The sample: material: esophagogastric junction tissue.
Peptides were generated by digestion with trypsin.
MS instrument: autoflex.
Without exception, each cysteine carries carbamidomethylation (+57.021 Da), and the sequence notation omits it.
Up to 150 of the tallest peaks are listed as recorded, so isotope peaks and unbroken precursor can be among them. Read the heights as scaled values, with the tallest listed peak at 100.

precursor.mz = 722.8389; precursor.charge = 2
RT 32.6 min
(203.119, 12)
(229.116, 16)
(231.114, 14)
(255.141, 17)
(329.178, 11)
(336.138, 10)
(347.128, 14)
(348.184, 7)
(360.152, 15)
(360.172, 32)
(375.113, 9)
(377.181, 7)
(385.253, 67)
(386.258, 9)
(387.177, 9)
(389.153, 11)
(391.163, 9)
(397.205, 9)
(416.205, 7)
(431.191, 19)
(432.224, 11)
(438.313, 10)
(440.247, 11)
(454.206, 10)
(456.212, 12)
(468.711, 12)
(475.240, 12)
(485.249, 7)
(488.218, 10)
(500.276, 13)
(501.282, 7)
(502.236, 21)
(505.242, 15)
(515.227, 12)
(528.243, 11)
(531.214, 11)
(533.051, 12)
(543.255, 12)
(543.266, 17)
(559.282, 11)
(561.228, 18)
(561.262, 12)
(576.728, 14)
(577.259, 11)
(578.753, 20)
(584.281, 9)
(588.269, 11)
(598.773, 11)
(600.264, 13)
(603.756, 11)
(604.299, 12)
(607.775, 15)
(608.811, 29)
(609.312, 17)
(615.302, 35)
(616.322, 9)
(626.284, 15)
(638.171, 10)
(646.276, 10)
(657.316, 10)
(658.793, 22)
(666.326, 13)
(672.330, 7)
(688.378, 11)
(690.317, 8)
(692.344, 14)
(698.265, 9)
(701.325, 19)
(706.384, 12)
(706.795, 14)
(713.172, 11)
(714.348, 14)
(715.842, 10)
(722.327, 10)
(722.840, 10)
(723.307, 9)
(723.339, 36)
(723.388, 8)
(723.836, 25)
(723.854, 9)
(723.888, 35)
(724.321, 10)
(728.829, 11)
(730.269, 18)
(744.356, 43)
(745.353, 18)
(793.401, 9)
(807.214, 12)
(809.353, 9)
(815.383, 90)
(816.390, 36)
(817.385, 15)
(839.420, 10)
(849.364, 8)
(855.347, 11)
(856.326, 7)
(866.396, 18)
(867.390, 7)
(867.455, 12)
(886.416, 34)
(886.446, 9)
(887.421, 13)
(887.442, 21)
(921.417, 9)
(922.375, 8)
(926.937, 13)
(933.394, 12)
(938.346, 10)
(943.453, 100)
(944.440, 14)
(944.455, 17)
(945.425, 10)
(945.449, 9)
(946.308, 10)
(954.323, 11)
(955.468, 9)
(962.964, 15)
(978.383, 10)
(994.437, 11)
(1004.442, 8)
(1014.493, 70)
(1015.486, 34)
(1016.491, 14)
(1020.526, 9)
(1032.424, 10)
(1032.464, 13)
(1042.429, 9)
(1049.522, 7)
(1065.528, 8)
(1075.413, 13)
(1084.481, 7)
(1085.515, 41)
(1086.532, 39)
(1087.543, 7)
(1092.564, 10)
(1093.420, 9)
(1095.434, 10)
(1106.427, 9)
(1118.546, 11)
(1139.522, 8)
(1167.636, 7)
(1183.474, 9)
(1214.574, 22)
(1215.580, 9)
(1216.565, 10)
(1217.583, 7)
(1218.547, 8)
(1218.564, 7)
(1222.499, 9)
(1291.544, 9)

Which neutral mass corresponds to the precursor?
Neutral mass = 2 × (m/z − 1.00728) = 1443.663 Da.

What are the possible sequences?
* MVEAAGAAEDDPLR | 99%

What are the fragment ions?
203.119 = a2, 231.114 = b2, 360.152 = b3, 385.253 = y3, 386.258 = y3 M+1, 431.191 = b4, 500.276 = y4, 501.282 = y4 M+1, 502.236 = b5, 543.266 = y11++, 598.773 = y12-H2O++, 607.775 = y12++, 615.302 = y5, 657.316 = y13++, 701.325 = b8, 722.840 = p++, 744.356 = y6, 745.353 = y6 M+1, 815.383 = y7, 816.390 = y7 M+1, 886.416 = y8, 887.421 = y8 M+1, 943.453 = y9, 944.455 = y9 M+1, 1014.493 = y10, 1042.429 = b11-H2O, 1085.515 = y11, 1214.574 = y12, 1215.580 = y12 M+1

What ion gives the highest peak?
That's y9 at m/z 943.453, in other words the last 9 residues (GAAEDDPLR), charge 1+.

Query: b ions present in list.
b2, b3, b4, b5 and b8.

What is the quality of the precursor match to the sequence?
With a calculated m/z of 722.8405, the error comes to -2.2 ppm.

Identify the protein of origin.
Anion exchange protein 2 (SLC4A2, P04920), residues 663 to 676.